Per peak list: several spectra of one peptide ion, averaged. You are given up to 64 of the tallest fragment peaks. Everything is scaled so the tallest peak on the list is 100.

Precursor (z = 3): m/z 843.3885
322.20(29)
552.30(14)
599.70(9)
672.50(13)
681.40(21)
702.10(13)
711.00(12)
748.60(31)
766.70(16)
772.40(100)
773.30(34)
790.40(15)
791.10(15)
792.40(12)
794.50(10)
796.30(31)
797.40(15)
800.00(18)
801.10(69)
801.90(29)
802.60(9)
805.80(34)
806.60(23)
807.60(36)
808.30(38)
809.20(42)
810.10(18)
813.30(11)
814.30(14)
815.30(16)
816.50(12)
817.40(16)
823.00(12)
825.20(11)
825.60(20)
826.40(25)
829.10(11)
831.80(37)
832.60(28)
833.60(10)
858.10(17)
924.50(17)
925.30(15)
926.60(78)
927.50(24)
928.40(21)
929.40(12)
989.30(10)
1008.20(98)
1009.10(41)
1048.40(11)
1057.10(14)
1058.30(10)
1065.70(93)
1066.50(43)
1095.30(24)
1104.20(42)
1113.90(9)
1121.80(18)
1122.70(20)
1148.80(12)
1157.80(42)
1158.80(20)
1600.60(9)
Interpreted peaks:
322.20 y2
552.30 y4
681.40 y5
796.30 y6
924.50 y7
599.70 y9^2
702.10 y11^2
1600.60 y13
801.10 y13^2
926.60 y15^2
1008.20 y16^2
672.50 y16^3
1065.70 y17^2
711.00 y17^3
748.60 y18^3
1157.80 y19^2
772.40 y19^3
805.80 y20^3
814.30 b7
989.30 b17^2
1104.20 b19^2
858.10 y14^2 or b15-H2O^2
797.40 y6 isotope
Rank 1: LTALDYHNPTGFNC[+57.0215]KDETEFR
Match confidence: confident
Modified residues: carbamidomethylation on C14 | Elemental formula: C110H162N30O37S | Theoretical neutral mass: 2527.1438 Da | Bond coverage: 15 of 20

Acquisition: The sample is from Rattus norvegicus. Precursor fragmentation: CID. The fragment scans are low resolution (about ±0.5 m/z).